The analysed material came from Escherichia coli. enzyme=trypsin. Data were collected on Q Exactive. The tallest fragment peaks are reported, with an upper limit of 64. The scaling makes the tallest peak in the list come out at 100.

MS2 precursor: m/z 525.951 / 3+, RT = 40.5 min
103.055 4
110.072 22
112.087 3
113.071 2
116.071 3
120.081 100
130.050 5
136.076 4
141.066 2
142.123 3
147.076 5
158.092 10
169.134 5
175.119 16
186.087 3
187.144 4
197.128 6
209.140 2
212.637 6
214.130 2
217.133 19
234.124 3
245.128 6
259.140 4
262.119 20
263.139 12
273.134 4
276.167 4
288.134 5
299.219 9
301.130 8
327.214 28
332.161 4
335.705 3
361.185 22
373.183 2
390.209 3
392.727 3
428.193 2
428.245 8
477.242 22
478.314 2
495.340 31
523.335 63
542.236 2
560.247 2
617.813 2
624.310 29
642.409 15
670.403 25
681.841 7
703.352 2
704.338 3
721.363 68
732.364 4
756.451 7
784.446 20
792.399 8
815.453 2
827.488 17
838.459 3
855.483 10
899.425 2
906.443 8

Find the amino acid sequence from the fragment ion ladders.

The 3+ precursor ion, m/z 525.951, has neutral mass 1574.831 Da.

y series, C-terminal end first, starting from the mass of water plus a proton (19.018):
y1 175.119: +156.101 = R
y2 276.167: +101.048 = T
y3 390.209: +114.042 = N
y4 477.242: +87.033 = S
y5 624.310: +147.068 = F
y6 721.363: +97.053 = P
y7 792.399: +71.036 = A
y8 906.443: +114.044 = N
Last y ion to whole peptide (MH+): 669.40 = residues left unassigned

b ions, from the N-terminus, starting at a proton (1.007):
b2 214.130: +213.123 = a gap (could be G + R, or N + V, in either order)
b3 327.214: +113.084 = L/I
b5 523.335: +196.121 = a gap (could be P + V, in either order)
b6 670.403: +147.068 = F
b7 784.446: +114.043 = N
b8 855.483: +71.037 = A

Putting the steps together: [gap 213.123]L[gap 196.121]FNAPFSNTR. This is not a full sequence. Read L as L or I.

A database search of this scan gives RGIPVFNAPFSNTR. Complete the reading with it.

The gap of 213.123 is RG, calculated 213.123.
The gap of 196.121 is PV, calculated 196.121.
The whole peptide comes to 1574.832 Da, against 1574.831 measured.

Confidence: secure
Fragment ions: 175.12: y1 +R; 276.17: y2 +T; 390.21: y3 +N; 477.24: y4 +S; 624.31: y5 +F; 721.36: y6 +P; 361.19: y6^2+; 792.40: y7 +A; 906.44: y8 +N; 214.13: b2 +RG; 327.21: b3 +I; 212.64: b4^2+ +P; 523.34: b5 +V; 670.40: b6 +F; 335.71: b6^2+; 784.45: b7 +N; 392.73: b7^2+; 855.48: b8 +A; 428.25: b8^2+; 158.09: y1-NH3; 259.14: y2-NH3; 373.18: y3-NH3; 703.35: y6-H2O; 704.34: y6-NH3; 838.46: b8-NH3; 299.22: a3; 495.34: a5; 642.41: a6; 756.45: a7; 827.49: a8; 169.13: int(PV-CO); 186.09: int(NA); 197.13: int(PV); 217.13: int(PF-CO); 234.12: int(FN-CO); 245.13: int(PF); 262.12: int(FN); 332.16: int(PFS); 112.09: imm. R-NH3; 120.08: imm. F